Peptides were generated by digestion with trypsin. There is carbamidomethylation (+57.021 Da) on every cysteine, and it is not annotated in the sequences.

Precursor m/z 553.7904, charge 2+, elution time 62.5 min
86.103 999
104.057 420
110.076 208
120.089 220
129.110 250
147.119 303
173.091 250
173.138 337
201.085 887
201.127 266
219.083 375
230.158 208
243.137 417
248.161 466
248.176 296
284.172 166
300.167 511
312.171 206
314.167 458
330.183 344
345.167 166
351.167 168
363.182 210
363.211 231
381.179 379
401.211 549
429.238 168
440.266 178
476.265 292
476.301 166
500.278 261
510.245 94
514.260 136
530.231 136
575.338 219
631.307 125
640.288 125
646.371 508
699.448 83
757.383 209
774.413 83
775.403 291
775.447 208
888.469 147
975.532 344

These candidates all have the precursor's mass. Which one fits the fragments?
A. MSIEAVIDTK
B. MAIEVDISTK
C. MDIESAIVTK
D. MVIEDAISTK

A, that is, MSIEAVIDTK. The b and y ion matches total 10 for A, 2 for B, 2 for C and 2 for D.

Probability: 99%
Ions assigned: 646.371 [y(6)]; 248.161 [y(2)]; 314.167 [IEA internal]; 104.057 [a(1)]; 219.083 [b(2)]; 975.532 [y(9)]; 476.265 [y(4)]; 775.403 [y(7)]; 575.338 [y(5)]; 363.182 [y(3)]; 757.383 [y(7)-H2O]; 230.158 [y(2)-H2O]; 429.238 [VIDT internal]; 345.167 [y(3)-H2O]; 888.469 [y(8)]; 631.307 [b(6)]